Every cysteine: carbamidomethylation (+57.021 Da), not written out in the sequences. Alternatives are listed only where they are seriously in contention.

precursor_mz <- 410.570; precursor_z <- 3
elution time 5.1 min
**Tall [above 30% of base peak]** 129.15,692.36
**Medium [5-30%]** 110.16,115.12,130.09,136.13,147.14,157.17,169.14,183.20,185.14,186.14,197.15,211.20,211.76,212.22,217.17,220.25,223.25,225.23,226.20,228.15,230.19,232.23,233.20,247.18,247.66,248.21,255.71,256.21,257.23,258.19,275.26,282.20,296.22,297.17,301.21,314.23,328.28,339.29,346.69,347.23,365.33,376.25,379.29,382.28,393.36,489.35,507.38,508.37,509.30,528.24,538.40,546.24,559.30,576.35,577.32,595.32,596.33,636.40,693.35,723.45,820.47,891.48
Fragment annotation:
- 147.14: y1
- 275.26: y2
- 376.25: y3
- 636.40: y5
- 820.47: y7
- 891.48: y8
- 226.20: b2
- 339.29: b3
- 129.15: y1-18
- 393.36: b4-17
- 576.35: b6-18
- 382.28: a4
- 507.38: y4 or b5
- 723.45: y6 or b7
- 577.32: b6-18 13C
ID: KPIAPSEMTKK
P(correct): 99%
Other possibilities: none in contention
Share of listed intensity explained: 30% | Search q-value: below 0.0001 | Taxon: Nitrosopumilus maritimus | Precursor neutral mass: 1228.688 Da | Residues the ladder does not order: K1-P2, P5-S6, E7-M8

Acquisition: Species of origin: Nitrosopumilus maritimus SCM1. The sample: strain: SCM1; material: whole cells; medium: trace metal clean medium with 1 mM ammonia. Peptides were produced with trypsin as the protease. Acquired on Orbitrap Fusion. The fragment scans are low resolution (about ±0.5 m/z).